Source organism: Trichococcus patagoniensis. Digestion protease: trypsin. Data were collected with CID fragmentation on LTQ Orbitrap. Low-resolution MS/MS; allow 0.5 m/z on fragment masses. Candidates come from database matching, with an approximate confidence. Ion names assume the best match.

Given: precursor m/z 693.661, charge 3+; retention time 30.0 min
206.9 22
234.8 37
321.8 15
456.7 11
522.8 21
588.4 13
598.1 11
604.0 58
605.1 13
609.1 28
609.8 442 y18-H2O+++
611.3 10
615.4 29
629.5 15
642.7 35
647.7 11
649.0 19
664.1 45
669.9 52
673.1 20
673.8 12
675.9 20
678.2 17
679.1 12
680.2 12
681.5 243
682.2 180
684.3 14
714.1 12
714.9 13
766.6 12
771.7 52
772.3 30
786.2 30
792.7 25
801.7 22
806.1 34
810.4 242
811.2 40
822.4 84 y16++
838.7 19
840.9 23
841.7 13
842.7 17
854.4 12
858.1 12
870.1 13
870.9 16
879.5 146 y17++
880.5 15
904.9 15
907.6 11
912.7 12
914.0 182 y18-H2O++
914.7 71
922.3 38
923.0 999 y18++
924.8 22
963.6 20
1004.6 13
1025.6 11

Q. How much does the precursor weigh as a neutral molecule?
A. Applying (m/z − 1.00728) × 3 yields 2077.961 Da.

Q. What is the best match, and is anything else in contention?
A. AYSNTDMAEAIGQSVGHTAR
Confidence in the match: 99%
Next best: none close